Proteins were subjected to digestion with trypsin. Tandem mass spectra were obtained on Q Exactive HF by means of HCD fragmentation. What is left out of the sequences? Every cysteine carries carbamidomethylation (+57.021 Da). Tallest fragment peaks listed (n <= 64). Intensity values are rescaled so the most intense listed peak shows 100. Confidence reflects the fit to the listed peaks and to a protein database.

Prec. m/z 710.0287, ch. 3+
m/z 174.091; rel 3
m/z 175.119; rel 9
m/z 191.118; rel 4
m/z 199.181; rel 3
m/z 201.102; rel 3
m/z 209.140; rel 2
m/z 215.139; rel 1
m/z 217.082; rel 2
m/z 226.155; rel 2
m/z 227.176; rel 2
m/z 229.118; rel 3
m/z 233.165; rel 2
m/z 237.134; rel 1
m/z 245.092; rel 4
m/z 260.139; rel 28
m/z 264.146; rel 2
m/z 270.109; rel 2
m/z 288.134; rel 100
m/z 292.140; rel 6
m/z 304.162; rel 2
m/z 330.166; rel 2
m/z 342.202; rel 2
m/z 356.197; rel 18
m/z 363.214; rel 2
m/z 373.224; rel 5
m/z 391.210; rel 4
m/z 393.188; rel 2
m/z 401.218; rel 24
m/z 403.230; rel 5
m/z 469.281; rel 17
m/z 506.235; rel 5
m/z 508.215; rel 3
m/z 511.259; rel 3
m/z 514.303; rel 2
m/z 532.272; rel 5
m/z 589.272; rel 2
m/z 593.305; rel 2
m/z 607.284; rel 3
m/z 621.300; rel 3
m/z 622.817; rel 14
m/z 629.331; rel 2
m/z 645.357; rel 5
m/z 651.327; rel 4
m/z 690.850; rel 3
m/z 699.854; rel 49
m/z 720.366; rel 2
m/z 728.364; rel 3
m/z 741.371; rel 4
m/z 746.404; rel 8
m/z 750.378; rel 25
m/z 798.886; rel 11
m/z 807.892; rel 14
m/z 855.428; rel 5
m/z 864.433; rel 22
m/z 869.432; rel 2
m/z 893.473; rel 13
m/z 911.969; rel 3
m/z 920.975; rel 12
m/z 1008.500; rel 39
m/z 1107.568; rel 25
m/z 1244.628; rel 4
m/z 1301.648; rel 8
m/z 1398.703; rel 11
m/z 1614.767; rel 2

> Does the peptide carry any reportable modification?
Yes, the peptide bears an acetaldehyde adduct on the N-terminus.

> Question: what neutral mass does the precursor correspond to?
2127.064 Da, found by subtracting 1.00728 from the m/z and multiplying the difference by 3.

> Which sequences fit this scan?
(+26)-FNIIDTPGHVDFTIEVER (very likely, 85%); else anything else (long shot, 15%)

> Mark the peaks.
b1 = 174.091; y1 = 175.119; internal II-CO = 199.181; internal HV-CO = 209.140; internal TI = 215.139; internal DT = 217.082; internal II = 227.176; internal ID = 229.118; internal HV = 237.134; a2 = 260.139; b2 = 288.134; internal PGH = 292.140; y2 = 304.162; internal IDT = 330.166; internal IID = 342.202; a3 = 373.224; internal PGHV = 391.210; internal TPGH = 393.188; b3 = 401.218; y3 = 403.230; internal PGHVD = 506.235; b9²⁺ = 511.259; b4 = 514.303; y4 = 532.272; y10²⁺ = 622.817; b5 = 629.331; y5 = 645.357; y11²⁺ = 651.327; y12-H2O²⁺ = 690.850; y12²⁺ = 699.854; y13-H2O²⁺ = 741.371; y6 = 746.404; y13²⁺ = 750.378; y14-H2O²⁺ = 798.886; y14²⁺ = 807.892; y15-H2O²⁺ = 855.428; y15²⁺ = 864.433; y7 = 893.473; y16-H2O²⁺ = 911.969; y16²⁺ = 920.975; y8 = 1008.500; y9 = 1107.568; y10 = 1244.628; y11 = 1301.648; y12 = 1398.703; y14 = 1614.767

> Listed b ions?
b1, b2, b3, b4, b5 and b9.

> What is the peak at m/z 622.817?
The signal at m/z 622.817 corresponds to y10²⁺, namely the last 10 residues (HVDFTIEVER), charge 2+.